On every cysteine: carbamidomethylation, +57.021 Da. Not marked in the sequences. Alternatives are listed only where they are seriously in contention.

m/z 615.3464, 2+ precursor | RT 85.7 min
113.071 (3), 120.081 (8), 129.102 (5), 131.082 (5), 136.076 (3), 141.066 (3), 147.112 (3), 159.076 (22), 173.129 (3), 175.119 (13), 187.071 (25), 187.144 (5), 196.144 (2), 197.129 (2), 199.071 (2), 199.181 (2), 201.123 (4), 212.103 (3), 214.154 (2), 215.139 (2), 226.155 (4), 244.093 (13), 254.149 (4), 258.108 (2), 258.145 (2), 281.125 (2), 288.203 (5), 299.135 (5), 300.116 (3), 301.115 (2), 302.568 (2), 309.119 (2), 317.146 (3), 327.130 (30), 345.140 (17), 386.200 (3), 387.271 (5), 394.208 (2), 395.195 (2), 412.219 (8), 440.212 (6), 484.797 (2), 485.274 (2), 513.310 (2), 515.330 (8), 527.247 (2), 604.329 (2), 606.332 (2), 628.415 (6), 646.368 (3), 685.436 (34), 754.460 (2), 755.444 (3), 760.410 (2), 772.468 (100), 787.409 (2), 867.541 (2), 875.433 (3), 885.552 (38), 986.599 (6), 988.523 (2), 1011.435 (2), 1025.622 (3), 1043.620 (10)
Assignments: 175.119 is y1+ +R | 288.203 is y2+ +L | 387.271 is y3+ +V | 515.330 is y4+ +Q | 628.415 is y5+ +L | 685.436 is y6+ +G | 772.468 is y7+ +S | 885.552 is y8+ +I | 986.599 is y9+ +T | 1043.620 is y10+ +G | 187.071 is b2+ +DA | 244.093 is b3+ +G | 345.140 is b4+ +T | 754.460 is y7-H2O+ | 755.444 is y7-NH3+ | 867.541 is y8-H2O+ | 484.797 is y9-H2O++ | 513.310 is y10-H2O++ | 327.130 is b4-H2O+ | 440.212 is b5-H2O+ | 527.247 is b6-H2O+ | 159.076 is a2+ | 317.146 is a4+ | 173.129 is int. IS-CO | 187.144 is int. TI-CO | 197.129 is int. TI-H2O | 201.123 is int. IS | 215.139 is int. TI | 258.145 is int. ISG | 386.200 is int. SGLQ
Suggested sequence: DAGTISGLQVLR, probability 0.99
Modifications: none | Chemical formula: C52H92N16O18 | Calculated monoisotopic mass: 1228.6776 Da | Precursor mass error: +0.6 ppm | Intensity explained: 79% | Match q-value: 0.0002 | Protein: Heat shock 70 kDa protein cognate 4 (GEV33_012327, A0A8J6H9Z3) | Position in protein: 614-625 | Order taken from the database: D1-A2

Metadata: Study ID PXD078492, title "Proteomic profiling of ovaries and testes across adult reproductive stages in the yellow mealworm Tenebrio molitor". The sample was prepared from Tenebrio molitor. Gonad proteins digested to peptides; EASY-nLC 1200 with C18 trap and 15 cm analytical column, 120-min gradient, Q Exactive HF, data-dependent acquisition. Protease: trypsin. Run on Q Exactive HF, fragmented with HCD.